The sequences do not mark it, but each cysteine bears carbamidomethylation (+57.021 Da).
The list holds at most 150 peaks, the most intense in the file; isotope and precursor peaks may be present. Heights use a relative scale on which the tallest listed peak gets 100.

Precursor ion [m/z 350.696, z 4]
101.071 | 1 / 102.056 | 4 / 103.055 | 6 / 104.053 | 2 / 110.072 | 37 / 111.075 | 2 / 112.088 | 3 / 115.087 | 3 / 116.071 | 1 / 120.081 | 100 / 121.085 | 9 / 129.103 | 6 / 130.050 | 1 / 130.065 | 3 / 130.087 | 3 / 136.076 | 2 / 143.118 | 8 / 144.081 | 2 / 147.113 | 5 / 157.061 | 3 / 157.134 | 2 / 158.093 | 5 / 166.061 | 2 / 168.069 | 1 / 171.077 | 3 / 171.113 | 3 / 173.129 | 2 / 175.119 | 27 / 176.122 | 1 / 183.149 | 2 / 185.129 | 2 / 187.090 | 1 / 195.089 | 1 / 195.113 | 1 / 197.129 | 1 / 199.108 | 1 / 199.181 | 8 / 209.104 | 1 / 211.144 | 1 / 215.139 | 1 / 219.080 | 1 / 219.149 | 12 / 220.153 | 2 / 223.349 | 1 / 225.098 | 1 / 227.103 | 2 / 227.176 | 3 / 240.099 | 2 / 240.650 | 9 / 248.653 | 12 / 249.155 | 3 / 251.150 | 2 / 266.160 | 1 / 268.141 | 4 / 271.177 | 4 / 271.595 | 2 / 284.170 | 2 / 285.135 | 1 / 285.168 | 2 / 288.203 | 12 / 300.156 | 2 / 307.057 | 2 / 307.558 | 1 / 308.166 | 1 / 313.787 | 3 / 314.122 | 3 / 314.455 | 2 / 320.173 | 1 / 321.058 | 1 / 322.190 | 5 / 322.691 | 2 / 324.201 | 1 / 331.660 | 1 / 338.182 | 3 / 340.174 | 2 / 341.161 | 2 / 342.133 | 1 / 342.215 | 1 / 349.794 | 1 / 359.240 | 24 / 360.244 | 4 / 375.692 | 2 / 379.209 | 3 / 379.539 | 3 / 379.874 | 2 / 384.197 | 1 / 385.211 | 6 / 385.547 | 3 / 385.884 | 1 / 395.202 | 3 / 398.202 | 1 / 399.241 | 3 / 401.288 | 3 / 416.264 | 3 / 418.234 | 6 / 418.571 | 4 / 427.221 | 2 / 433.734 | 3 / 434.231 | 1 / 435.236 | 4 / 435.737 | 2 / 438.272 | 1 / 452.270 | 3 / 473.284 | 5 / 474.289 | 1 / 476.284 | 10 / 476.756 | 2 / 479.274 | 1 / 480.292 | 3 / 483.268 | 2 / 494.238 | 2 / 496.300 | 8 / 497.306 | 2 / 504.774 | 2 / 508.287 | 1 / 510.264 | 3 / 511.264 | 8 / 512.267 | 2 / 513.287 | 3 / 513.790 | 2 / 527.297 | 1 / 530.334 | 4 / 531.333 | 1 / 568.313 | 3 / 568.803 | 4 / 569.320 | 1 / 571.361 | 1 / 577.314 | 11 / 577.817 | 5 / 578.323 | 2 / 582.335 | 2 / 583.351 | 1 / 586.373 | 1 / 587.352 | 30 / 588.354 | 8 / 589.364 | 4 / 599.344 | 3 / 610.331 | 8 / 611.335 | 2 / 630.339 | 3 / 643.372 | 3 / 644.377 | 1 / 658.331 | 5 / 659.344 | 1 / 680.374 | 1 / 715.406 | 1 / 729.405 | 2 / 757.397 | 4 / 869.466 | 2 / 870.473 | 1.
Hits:
1) FVQRPEFHALR (99%)
PTMs: none
Elemental formula: C65H98N20O15
Calculated mass: 1398.7521 Da
Protein: Aminoacylase-1 (ACY1, Q03154)
Precursor neutral mass: 1398.755 Da
Fragment assignments: 101.071 Q immonium, 102.056 E immonium, 110.072 H immonium, 111.075 H immonium isotope, 112.088 R-17 immonium, 120.081 F immonium, 121.085 F immonium isotope, 157.134 AL-28 internal, 158.093 y1-17, 175.119 y1, 176.122 y1 isotope, 185.129 AL internal, 199.108 PE-28 internal, 209.104 HA internal, 219.149 a2, 220.153 a2 isotope, 227.103 PE internal, 248.653 y4^2, 249.155 y4^2 isotope, 266.160 b4^2, 271.177 y2-17, 285.135 FH internal, 285.168 QR internal, 288.203 y2, 322.190 y5^2, 322.691 y5^2 isotope, 342.215 y3-17, 359.240 y3, 360.244 y3 isotope, 379.209 b6^2, 385.211 y9^3, 385.547 y9^3 isotope, 385.884 y9^3 2nd isotope, 418.234 y10^3, 418.571 y10^3 isotope, 435.236 y7^2, 435.737 y7^2 isotope, 479.274 y4-17, 496.300 y4, 497.306 y4 isotope, 504.774 y8-17^2, 511.264 QRPE internal, 512.267 QRPE internal isotope, 513.287 y8^2, 513.790 y8^2 isotope, 568.313 y9-18^2, 568.803 y9-17^2, 577.314 y9^2, 577.817 y9^2 isotope, 578.323 y9^2 2nd isotope, 643.372 y5, 644.377 y5 isotope, 729.405 a6, 757.397 b6, 869.466 y7, 870.473 y7 isotope

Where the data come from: Sample: Homo sapiens. Sample details: material: liver tissue; method: LC-MS/MS, Q Exactive HF. Ion dissociation was performed by HCD.